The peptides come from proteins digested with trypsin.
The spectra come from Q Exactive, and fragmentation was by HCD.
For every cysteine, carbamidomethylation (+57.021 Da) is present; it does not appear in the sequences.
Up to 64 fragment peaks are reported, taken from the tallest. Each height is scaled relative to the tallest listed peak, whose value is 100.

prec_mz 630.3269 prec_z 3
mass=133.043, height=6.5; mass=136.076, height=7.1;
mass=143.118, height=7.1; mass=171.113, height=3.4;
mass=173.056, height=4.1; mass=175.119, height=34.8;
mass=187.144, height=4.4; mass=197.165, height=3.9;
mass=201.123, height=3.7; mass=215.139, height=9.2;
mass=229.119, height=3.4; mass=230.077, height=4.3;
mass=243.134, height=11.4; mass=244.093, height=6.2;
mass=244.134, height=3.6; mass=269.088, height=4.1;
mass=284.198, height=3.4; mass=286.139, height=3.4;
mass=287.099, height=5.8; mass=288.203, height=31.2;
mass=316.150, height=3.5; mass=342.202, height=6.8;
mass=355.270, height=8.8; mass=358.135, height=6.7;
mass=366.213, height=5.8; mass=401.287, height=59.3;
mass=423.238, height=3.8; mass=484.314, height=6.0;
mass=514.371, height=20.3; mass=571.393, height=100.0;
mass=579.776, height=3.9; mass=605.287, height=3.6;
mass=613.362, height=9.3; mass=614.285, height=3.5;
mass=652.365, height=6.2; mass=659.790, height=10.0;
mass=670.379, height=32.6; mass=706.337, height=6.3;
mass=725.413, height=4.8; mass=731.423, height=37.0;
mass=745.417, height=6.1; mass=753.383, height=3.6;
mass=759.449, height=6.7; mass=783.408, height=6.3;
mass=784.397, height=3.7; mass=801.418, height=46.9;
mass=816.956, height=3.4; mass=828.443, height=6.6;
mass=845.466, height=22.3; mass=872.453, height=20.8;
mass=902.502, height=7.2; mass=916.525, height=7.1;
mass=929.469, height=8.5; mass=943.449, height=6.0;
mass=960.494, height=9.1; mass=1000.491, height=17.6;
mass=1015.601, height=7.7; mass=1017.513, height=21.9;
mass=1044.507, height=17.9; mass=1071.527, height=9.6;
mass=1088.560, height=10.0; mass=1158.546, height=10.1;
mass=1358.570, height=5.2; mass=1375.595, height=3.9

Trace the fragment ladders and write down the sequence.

For the precursor at m/z 630.3269 in charge state 3+, the neutral mass is 1887.959 Da.

y series (read from the C-terminus; start 19.018, water plus a proton):
y1 175.119: +156.101 = R
y2 288.203: +113.084 = L/I
y3 401.287: +113.084 = L/I
y4 514.371: +113.084 = L/I
y5 571.393: +57.022 = G
y6 731.423: +160.030 = C(+57.02)
y7 845.466: +114.043 = N
y8 960.494: +115.028 = D
y9 1017.513: +57.019 = G
y10 1088.560: +71.047 = A
MH+ exceeds the last y ion by 800.41, corresponding to a gap (residues unknown)

Here is the b series, read from the N-terminus and starting from a proton (1.007):
b 355.270: +354.263 = a gap (residues unknown)
b 484.314: +129.044 = E
b 613.362: +129.048 = E
b 670.379: +57.017 = G
b 801.418: +131.039 = M
b 872.453: +71.035 = A
b 929.469: +57.016 = G
b 1044.507: +115.038 = D
b 1158.546: +114.039 = N
b 1375.595: +217.049 = a gap that fits C(+57.02) + G (order open)

What the steps support is {354.263}EEGMAGDNCGLLLR; they leave the rest open. Read L as L or I.

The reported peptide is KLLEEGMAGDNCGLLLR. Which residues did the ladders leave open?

The gap of 354.263 is KLL, calculated 354.263.
Whole peptide: calculated 1887.955 Da, measured 1887.959.

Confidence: secure
Ion assignments:
133.04: imm C(cam)
143.12: int GL-CO
171.11: int GL
173.06: int GD
175.12: y1
215.14: int LE-CO
230.08: int DN
243.13: int LE
244.09: int AGD
284.20: int GLL
287.10: int GDN
288.20: y2
355.27: b3
358.14: int AGDN
366.21: y6^2+
401.29: y3
423.24: y7^2+
484.31: b4
514.37: y4
571.39: y5
579.78: b11^2+
613.36: b5
652.37: b6-H2O
659.79: b12^2+
670.38: b6
731.42: y6
783.41: b7-H2O
784.40: b7-NH3
801.42: b7
828.44: y7-NH3
845.47: y7
872.45: b8
929.47: b9
960.49: y8
1000.49: y9-NH3
1017.51: y9
1044.51: b10
1071.53: y10-NH3
1088.56: y10
1158.55: b11
1358.57: b13-NH3
1375.60: b13